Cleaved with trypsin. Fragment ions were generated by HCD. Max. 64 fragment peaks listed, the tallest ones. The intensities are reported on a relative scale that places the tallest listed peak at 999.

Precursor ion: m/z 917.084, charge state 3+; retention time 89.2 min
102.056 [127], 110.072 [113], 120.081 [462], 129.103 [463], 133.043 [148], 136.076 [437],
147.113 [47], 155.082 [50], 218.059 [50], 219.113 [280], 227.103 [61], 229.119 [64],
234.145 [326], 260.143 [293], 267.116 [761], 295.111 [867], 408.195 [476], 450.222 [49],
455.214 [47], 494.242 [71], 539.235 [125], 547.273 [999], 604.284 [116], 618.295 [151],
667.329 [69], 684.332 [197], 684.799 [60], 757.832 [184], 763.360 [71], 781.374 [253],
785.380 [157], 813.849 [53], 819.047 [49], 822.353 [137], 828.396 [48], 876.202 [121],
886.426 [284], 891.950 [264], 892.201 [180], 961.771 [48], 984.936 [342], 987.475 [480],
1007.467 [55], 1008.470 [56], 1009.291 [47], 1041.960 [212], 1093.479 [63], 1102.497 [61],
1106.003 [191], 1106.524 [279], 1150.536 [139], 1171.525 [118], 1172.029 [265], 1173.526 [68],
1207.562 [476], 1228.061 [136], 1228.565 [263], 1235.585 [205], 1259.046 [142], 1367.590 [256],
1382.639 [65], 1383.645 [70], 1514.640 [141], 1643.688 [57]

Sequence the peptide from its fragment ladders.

In neutral form, the 3+ precursor at m/z 917.084 has a mass of 2748.230 Da.

y ladder as read from the C-terminus, with water plus a proton (19.018) as the base:
y1 147.113: +128.095 = K
y2 234.145: +87.032 = S
y4 450.222: +216.077 = a gap that may be D + T, or E + S (this step gives no order)
y5 547.273: +97.051 = P
y6 684.332: +137.059 = H
y7 785.380: +101.048 = T
y8 886.426: +101.046 = T
y9 987.475: +101.049 = T
y10 1150.536: +163.061 = Y
y11 1207.562: +57.026 = G
y12 1367.590: +160.028 = C(+57.02)
y14 1643.688: +276.098 = a gap that may be E + F (this step gives no order)
Gap between the last y ion and the whole peptide (MH+): 1105.55 = a gap, left open

The b series goes from the N-terminus, and its starting value is a proton (1.007):
b2 295.111: +294.104 = a gap that may be F + M(+15.99), or M + Y (this step gives no order)
b3 408.195: +113.084 = L/I
b4 539.235: +131.040 = M
b5 667.329: +128.094 = K
b6 781.374: +114.045 = N
b8 1007.467: +226.093 = a gap that may be E + P (this step gives no order)
b10 1235.585: +228.118 = a gap that may be D + L/I, or E + V (this step gives no order)
b11 1382.639: +147.054 = F

From b 1007.467, y 1643.688 and the neutral mass: 99.09 = V
From b 1235.585, y 1643.688 and the neutral mass: 129.03 = E

Partial sequence: [294.104]LMKN[226.093]VEFC(+57.02)GYTTTHP[216.077]SK. L = Leu or Ile.

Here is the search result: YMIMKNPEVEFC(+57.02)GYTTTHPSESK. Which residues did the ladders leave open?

YM accounts for the 294.104 gap (calc. 294.104).
PE accounts for the 226.093 gap (calc. 226.095).
SE accounts for the 216.077 gap (calc. 216.075).
The whole peptide comes to 2748.223 Da, against 2748.230 measured.

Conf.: firm, 99%
Fragment annotation:
547.273: y5
295.111: b2
267.116: a2
987.475: y9
408.195: b3
1207.562: y11
129.103: y1-H2O
120.081: imm. F
136.076: imm. Y
984.936: y17 2+
234.145: y2
260.143: int(MK)
886.426: y8
1172.029: y20 2+ 13C
1228.565: y21 2+ 13C
1367.590: y12
781.374: b6
1041.960: y18 2+
1235.585: b10
684.332: y6
1106.003: y19 2+
757.832: y13 2+
785.380: y7
618.295: b10 2+
133.043: imm. C(cam)
1150.536: y10
822.353: y14 2+
1228.061: y21 2+
102.056: imm. E
539.235: b4
1171.525: y20 2+
604.284: y11 2+
110.072: imm. H
494.242: y9 2+
763.360: b6-H2O
1383.645: b11 13C
667.329: b5
1382.639: b11
229.119: int(EV)
1093.479: b18-NH3 2+
227.103: int(PE)
1643.688: y14
1008.470: b8 13C
1007.467: b8
813.849: y14-NH3 2+
218.059: int(C(+57.02)G)
819.047: y21 3+
450.222: y4
147.113: y1
455.214: int(PEVE)